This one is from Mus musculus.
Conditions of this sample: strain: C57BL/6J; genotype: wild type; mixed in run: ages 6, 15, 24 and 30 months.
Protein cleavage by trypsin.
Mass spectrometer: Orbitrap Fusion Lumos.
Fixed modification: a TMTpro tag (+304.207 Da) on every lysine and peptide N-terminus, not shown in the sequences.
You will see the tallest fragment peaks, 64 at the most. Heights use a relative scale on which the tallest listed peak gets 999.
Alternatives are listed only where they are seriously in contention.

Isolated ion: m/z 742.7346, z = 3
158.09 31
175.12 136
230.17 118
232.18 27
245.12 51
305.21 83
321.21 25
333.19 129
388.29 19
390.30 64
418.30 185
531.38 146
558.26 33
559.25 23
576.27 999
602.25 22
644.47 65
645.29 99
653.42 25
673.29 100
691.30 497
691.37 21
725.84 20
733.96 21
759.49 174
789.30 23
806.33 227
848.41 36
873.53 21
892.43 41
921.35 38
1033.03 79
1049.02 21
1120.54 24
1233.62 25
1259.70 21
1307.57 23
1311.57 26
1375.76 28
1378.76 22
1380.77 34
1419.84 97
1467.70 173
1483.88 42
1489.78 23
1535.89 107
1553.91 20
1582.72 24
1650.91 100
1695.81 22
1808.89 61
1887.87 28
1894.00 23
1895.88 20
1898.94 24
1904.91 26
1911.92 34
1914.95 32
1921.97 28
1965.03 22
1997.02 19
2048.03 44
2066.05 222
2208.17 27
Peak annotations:
m/z 175.12: y1
m/z 333.19: y3
m/z 576.27: y6
m/z 691.30: y7
m/z 806.33: y8
m/z 921.35: y9
m/z 1467.70: y11
m/z 1582.72: y12
m/z 1695.81: y13
m/z 848.41: y13 2+
m/z 1808.89: y14
m/z 418.30: b1
m/z 531.38: b2
m/z 644.47: b3
m/z 759.49: b4
m/z 873.53: b5
m/z 653.42: b6 2+
m/z 1535.89: b8
m/z 1650.91: b9
m/z 1894.00: b12
m/z 1965.03: b13
m/z 158.09: y1-NH3
m/z 245.12: y2-NH3
m/z 558.26: y6-H2O
m/z 559.25: y6-NH3
m/z 673.29: y7-H2O
m/z 789.30: y8-NH3
m/z 725.84: y11-NH3 2+
m/z 390.30: a1
m/z 305.21: whole tag
Candidates, best first:
- LLLDNKDDN(deam)GGEASR (prob. 0.99)
PTMs: deamidation on N9
Monoisotopic mass: 2225.1785 Da
Backbone bonds with an ion: 12 of 14
Organism: Mus musculus
Neutral mass: 2225.182 Da